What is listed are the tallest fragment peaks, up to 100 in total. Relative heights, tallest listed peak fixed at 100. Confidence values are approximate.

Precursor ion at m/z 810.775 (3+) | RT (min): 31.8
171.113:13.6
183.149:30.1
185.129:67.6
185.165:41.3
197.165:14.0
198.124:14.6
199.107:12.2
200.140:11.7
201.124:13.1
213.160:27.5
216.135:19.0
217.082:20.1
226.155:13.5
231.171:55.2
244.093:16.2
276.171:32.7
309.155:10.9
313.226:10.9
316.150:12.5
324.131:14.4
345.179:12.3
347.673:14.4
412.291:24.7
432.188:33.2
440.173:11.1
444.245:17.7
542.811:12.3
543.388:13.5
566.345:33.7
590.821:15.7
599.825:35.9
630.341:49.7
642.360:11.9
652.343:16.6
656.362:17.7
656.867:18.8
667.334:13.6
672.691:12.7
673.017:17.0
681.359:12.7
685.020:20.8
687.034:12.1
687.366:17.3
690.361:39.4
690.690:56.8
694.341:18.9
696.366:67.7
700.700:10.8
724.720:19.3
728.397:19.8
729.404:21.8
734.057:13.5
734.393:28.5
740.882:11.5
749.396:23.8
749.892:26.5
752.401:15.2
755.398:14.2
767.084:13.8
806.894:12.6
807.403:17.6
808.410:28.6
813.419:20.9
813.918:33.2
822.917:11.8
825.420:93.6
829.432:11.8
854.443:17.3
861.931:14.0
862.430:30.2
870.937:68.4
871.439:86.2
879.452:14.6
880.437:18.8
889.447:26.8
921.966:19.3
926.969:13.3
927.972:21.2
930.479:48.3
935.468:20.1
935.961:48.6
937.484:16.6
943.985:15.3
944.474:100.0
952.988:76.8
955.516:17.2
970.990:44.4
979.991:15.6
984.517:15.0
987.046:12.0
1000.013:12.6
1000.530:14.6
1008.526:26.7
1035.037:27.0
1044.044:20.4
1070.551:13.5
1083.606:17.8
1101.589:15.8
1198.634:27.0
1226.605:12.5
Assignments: 231.17 is y2 +VL | 543.39 is y5 +KAL | 216.14 is b2 +KS | 345.18 is b3 +E | 444.25 is b4 +V | 652.34 is b6 +AH | 955.52 is b8 +RF | 1083.61 is b9 +K | 1198.63 is b10 +D | 599.83 is b10^2+ | 656.36 is b11^2+ +L | 749.40 is b13^2+ +GE | 813.92 is b14^2+ +E | 870.94 is b15^2+ +N | 944.47 is b16^2+ +F | 1008.53 is b17^2+ +K | 1044.04 is b18^2+ +A | 213.16 is y2-H2O | 1101.59 is y10-H2O | 729.40 is y13-H2O^2+ | 198.12 is b2-H2O | 199.11 is b2-NH3 | 590.82 is b10-H2O^2+ | 740.88 is b13-NH3^2+ | 861.93 is b15-H2O^2+ | 862.43 is b15-NH3^2+ | 935.47 is b16-H2O^2+ | 935.96 is b16-NH3^2+ | 1000.01 is b17-NH3^2+ | 1035.04 is b18-H2O^2+ | 313.23 is KAL internal | 316.15 is SEV internal | 412.29 is KALV internal | 656.87 is b11^2+ isotope | 749.89 is b13^2+ isotope | 871.44 is b15^2+ isotope
Putative peptide: KSEVAHRFKDLGEENFKALVL [99%]
Modifications: none
Intensity explained: 39%
Bond coverage: 15 of 20
Source protein: Albumin (ALB, P02768)
Protein positions: 28-48
Protein's organism: Homo sapiens

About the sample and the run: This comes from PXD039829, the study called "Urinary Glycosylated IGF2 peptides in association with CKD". The sample derives from Homo sapiens. Conditions of this sample: material: urine; method: CE-MS/MS, Orbitrap Velos, positive mode, HCD. Data were acquired on peptides that had not been treated with a protease.